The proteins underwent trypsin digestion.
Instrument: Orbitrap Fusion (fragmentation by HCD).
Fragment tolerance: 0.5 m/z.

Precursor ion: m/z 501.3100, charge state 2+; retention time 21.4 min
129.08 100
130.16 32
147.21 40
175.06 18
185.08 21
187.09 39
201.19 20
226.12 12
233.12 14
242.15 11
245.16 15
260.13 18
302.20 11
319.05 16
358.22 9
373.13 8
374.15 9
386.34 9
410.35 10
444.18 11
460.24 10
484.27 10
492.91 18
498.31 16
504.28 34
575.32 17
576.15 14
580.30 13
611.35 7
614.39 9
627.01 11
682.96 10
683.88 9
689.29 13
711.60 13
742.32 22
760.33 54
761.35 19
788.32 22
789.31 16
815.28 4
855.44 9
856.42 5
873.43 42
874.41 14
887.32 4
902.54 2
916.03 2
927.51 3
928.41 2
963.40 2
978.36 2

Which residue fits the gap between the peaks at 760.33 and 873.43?
The residue matching the gap of 113.10 is leucine or isoleucine (L/I), residue mass 113.08.

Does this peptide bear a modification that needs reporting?
None to report.

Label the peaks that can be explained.
129.08 is y1-H2O, 147.21 is y1, 242.15 is b2, 260.13 is y2, 498.31 is b5, 504.28 is y4, 575.32 is y5, 689.29 is y6, 742.32 is b7, 760.33 is y7, 761.35 is y7 M+1, 855.44 is b8, 873.43 is y8, 874.41 is y8 M+1

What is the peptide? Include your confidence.
KLANAPFIK
Estimated probability: 0.99